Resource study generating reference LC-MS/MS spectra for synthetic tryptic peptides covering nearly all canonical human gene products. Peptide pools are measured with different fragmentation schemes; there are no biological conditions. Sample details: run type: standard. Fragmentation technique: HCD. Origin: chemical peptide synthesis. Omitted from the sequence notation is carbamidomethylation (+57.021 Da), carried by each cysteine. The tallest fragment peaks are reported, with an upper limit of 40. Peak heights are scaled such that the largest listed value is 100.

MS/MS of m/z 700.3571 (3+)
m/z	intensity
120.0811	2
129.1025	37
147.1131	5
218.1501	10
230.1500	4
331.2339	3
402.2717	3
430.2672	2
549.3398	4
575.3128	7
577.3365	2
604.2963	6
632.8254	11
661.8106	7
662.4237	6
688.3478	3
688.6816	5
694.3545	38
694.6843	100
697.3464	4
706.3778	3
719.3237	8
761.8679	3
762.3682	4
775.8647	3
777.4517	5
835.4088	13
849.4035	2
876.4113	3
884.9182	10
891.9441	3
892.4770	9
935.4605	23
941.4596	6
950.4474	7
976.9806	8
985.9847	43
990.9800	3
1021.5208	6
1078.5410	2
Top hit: KTSLFEEDKEDDLFAIAK
Chance of being right: 99%
Other contenders: none
Modifications: none
Calculated mass: 2098.0470 Da
Precursor error: +1.2 ppm
Explained intensity: 95%
Cleavages seen: 17 of 17
Peak identities: {"120.08": "imm(F)", "129.10": "y1-H2O+", "147.11": "y1+", "218.15": "y2+", "230.15": "b2+", "331.23": "y3+", "402.27": "y4+", "430.27": "b4+", "549.34": "y5+", "575.31": "y10++", "577.34": "b5+", "604.30": "b10++", "632.83": "y11++", "661.81": "b11++", "662.42": "y6+", "688.35": "y12-H2O++", "694.35": "parent-H2O+++", "694.68": "parent-NH3+++", "697.35": "y12++", "706.38": "b6+", "719.32": "b12++", "761.87": "y13++", "762.37": "y13++ iso1", "775.86": "b13++", "777.45": "y7+", "849.40": "b14++", "876.41": "b15-NH3++", "884.92": "b15++", "891.94": "y15++", "892.48": "y8+", "935.46": "y16++", "941.46": "b16++", "950.45": "b8+", "976.98": "b17++", "985.98": "y17++", "1021.52": "y9+", "1078.54": "b9+"}